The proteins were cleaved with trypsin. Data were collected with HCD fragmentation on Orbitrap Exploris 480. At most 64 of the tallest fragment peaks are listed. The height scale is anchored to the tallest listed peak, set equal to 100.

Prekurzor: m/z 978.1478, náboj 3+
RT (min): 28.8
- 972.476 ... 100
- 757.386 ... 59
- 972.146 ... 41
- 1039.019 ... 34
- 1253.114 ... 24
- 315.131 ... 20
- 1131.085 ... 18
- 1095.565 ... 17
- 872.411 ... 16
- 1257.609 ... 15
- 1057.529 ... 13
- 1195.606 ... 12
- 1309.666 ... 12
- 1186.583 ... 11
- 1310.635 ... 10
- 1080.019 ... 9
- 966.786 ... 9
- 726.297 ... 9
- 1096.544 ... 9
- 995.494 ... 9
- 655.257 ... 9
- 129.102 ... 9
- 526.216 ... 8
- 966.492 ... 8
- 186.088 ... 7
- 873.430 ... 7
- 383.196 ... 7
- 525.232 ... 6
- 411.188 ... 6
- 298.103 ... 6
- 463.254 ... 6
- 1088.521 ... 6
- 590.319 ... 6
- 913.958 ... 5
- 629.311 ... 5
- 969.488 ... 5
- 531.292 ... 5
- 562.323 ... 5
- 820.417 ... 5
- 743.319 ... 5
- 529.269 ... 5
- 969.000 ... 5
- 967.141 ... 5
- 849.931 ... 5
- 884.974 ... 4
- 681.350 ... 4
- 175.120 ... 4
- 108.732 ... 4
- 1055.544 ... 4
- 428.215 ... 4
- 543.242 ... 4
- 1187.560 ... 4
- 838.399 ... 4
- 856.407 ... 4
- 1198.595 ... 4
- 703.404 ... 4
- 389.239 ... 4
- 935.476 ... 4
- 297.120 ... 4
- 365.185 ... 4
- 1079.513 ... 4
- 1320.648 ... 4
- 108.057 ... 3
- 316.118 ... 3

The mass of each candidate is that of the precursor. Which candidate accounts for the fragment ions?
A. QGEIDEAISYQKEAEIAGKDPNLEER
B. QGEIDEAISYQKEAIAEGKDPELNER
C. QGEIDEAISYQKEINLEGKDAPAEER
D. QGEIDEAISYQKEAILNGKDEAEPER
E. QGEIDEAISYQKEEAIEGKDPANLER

B, peptide QGEIDEAISYQKEAIAEGKDPELNER. b and y ions matched: 21 for A, 26 for B, 17 for C, 19 for D and 17 for E.

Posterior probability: 0.99
Peak identities: 175.120 [y1], 186.088 [b2], 297.120 [b3-18], 298.103 [b3-17], 315.131 [b3], 411.188 [b4-17], 428.215 [b4], 525.232 [b5-18], 526.216 [b5-17], 529.269 [y9^2], 531.292 [y4], 543.242 [b5], 629.311 [y11^2], 655.257 [b6-17], 726.297 [b7-17], 743.319 [b7], 757.386 [y6], 838.399 [b15^2], 849.931 [y15^2], 856.407 [b8], 872.411 [y7], 913.958 [y16^2], 972.146 [precursor-18^3], 972.476 [precursor-17^3], 995.494 [y17^2], 1039.019 [y18^2], 1057.529 [y9], 1079.513 [b20-18^2], 1080.019 [b20-17^2], 1088.521 [b20^2], 1095.565 [y19^2], 1131.085 [y20^2], 1186.583 [y10], 1195.606 [y21^2], 1253.114 [y22^2], 1257.609 [y11], 1309.666 [y23^2]